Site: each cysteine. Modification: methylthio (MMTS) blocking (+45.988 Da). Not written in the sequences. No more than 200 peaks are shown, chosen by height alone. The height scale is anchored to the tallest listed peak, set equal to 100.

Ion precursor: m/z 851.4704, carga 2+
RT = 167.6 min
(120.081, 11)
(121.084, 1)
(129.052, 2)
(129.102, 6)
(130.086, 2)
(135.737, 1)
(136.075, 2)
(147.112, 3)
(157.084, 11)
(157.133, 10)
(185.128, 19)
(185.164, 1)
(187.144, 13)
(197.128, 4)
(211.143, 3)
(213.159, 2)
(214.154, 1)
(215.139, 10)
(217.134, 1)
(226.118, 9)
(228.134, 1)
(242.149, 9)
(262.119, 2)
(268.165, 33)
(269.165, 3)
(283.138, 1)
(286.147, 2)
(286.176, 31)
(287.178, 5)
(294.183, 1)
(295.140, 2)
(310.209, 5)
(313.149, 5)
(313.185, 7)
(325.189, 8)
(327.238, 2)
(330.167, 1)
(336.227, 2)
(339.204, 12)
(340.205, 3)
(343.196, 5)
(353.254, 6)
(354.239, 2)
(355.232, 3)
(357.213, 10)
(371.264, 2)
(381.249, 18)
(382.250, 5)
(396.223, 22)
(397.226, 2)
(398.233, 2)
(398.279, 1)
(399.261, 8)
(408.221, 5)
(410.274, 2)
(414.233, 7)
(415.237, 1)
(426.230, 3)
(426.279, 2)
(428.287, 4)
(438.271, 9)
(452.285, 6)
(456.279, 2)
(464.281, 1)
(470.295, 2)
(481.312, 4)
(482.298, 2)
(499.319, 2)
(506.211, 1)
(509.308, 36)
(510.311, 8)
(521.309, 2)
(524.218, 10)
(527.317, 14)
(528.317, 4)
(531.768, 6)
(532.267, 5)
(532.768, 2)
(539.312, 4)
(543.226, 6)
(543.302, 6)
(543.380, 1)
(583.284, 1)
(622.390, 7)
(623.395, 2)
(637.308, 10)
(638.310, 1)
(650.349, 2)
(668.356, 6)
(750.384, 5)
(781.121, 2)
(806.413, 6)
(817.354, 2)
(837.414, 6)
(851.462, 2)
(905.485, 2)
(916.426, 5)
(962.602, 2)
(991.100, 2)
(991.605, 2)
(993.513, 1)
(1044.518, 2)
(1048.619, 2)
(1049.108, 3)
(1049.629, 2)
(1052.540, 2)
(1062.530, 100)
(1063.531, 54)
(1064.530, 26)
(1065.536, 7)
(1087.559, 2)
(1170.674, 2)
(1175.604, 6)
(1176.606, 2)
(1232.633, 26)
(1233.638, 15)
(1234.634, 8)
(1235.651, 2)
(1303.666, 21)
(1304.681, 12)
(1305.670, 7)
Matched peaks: 147.112 (y1); 524.218 (y4); 637.308 (y5); 750.384 (y6); 837.414 (y7); 1062.530 (y9); 531.768 (y9^2); 1175.604 (y10); 1232.633 (y11); 1303.666 (y12); 185.128 (b2); 286.176 (b3); 399.261 (b4); 470.295 (b5); 527.317 (b6); 129.102 (y1-H2O); 130.086 (y1-NH3); 506.211 (y4-H2O); 1044.518 (y9-H2O); 268.165 (b3-H2O); 381.249 (b4-H2O); 452.285 (b5-H2O); 509.308 (b6-H2O); 622.390 (b7-H2O); 157.133 (a2); 371.264 (a4); 499.319 (a6); 851.462 (precursor^2); 187.144 (int(IT-CO)); 197.128 (int(IT-H2O)); 211.143 (int(IP)); 215.139 (int(IT)); 226.118 (int(PQ)); 242.149 (int(IAG)); 295.140 (int(PQS-H2O)); 313.149 (int(PQS)); 339.204 (int(IPQ)); 343.196 (int(TIAG)); 355.232 (int(IAGI)); 396.223 (int(GIPQ)); 426.230 (int(IPQS)); 668.356 (int(PQSIIE)); 269.165 (b3-H2O isotope); 287.178 (b3 isotope); 340.205 (int(IPQ) isotope); 382.250 (b4-H2O isotope); 397.226 (int(GIPQ) isotope); 510.311 (b6-H2O isotope); 528.317 (b6 isotope); 532.267 (y9^2 isotope); 532.768 (y9^2 2nd isotope); 623.395 (b7-H2O isotope); 638.310 (y5 isotope); 1063.531 (y9 isotope); 1064.530 (y9 2nd isotope); 1065.536 (y9 3rd isotope); 1176.606 (y10 isotope); 1233.638 (y11 isotope); 1234.634 (y11 2nd isotope)
First choice: AITIAGIPQSIIECVK
Assignment confidence: high
Molecular formula: C75H132N18O22S2 | Theoretical neutral mass: 1700.9205 Da | Precursor mass error: +3.4 ppm | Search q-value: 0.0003 | Source protein: Poly(rC)-binding protein 2 (PCBP2, Q15366) | Location: 145-160 | Protein's organism: Homo sapiens

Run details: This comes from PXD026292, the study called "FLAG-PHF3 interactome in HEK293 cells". organism=Homo sapiens. Sample details: strain: HEK293T; material: cells (anti-FLAG immunoprecipitate); time: 48 h after transfection. The sample was digested using trypsin. The spectra come from Q Exactive, and fragmentation was by HCD.